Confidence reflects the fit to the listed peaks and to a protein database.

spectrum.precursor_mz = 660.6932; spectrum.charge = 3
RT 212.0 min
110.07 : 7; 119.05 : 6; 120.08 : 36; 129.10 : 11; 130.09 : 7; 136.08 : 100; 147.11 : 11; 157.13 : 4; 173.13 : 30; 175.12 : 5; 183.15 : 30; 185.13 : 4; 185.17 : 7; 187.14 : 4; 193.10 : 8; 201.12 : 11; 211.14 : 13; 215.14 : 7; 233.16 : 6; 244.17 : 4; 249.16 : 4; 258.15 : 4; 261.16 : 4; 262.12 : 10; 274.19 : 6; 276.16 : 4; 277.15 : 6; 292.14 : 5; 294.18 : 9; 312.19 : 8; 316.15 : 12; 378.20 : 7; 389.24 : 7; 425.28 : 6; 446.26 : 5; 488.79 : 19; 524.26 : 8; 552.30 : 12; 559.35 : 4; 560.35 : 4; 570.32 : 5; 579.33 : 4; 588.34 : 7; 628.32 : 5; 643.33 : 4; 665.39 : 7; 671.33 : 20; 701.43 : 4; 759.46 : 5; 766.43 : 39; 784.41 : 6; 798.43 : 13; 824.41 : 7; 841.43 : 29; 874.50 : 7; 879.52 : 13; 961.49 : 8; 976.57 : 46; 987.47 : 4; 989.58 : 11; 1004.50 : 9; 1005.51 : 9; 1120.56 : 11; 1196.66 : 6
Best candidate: [Carbamyl]-KHSQFIGYPITLYLEK
Reliability: possible
Alternative assignments: [Carbamyl]-KHSQFLGYPITLYLEK - possible
I/L variants: identical fragment masses.
Ions assigned (best match):
Imm-Y 136.08
y8 976.57
y6 766.43
Imm-F 120.08
int PI-CO 183.15
b7 841.43
b5 671.33
y8^2+ 488.79
y7 879.52
int PI 211.14
y4 552.30
y1-H2O 129.10
y1 147.11
b8 1004.50
int PIT-H2O 294.18
b4 524.26
int PIT 312.19
y5 665.39
y3 389.24
int PITLY 588.34
Imm-H 110.07
b7-NH3 824.41
y1-NH3 130.09
int TLY 378.20
int IT 215.14
int FI-CO 233.16
y10 1196.66
int PITL 425.28
b6 784.41
int LY 277.15
b2-NH3 292.14
y9^2+ 570.32
int FI 261.16
y2 276.16
b8-NH3 987.47
y2-H2O 258.15
int PITLYL 701.43
a5 643.33
int IT-CO 187.14
int LY-CO 249.16

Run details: The sample material stems from Homo sapiens. Peptides were generated by digestion with trypsin. The data were collected using HCD fragmentation.